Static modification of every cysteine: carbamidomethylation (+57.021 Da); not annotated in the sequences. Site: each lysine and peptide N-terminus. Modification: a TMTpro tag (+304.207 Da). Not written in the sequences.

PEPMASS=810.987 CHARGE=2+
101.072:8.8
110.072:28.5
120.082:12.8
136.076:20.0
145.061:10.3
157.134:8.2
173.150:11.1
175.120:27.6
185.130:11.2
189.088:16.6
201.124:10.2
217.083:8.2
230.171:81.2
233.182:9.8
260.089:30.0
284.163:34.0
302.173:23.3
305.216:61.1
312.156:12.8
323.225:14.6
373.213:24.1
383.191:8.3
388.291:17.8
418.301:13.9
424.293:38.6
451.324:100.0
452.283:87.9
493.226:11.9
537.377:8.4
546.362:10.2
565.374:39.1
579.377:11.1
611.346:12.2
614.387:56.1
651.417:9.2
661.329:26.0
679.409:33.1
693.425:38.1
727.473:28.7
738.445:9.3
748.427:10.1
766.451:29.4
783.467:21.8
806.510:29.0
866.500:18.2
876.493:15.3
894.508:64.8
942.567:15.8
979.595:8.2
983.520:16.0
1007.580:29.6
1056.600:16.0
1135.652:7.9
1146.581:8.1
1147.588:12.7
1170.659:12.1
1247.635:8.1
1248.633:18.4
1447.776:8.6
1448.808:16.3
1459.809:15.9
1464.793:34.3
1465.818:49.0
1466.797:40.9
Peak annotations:
  101.07 Imm-Q
  120.08 Imm-F
  136.08 Imm-Y
  305.22 tag ion
  424.29 a1
  451.32 y1
  452.28 b1
  537.38 a2
  565.37 b2
  614.39 y2
  651.42 a3
  679.41 b3
  727.47 y3
  748.43 b4-H2O
  766.45 b4
  876.49 b5-H2O
  894.51 b5
  942.57 y5
  979.60 a6
  1007.58 b6
  1056.60 y6
  1170.66 b7
Proposed peptides:
1. FLNSQIYK	99%
Modifications: only the fixed ones
Elemental formula: C64[13C]14H123N13[15N]4O19
Calculated monoisotopic mass: 1619.9532 Da
Matched intensity: 46%
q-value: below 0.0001
Protein match: Regulator of G-protein signaling 17 (Rgs17, Q9QZB0)
Location: 190-197
Measured neutral mass: 1619.959 Da
Order not fixed by the main ion series: none

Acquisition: This sample is of Mus musculus origin. Sample conditions: material: medial prefrontal cortex. Enzymatic digestion was performed using trypsin. Acquisition instrument: Orbitrap Fusion Lumos.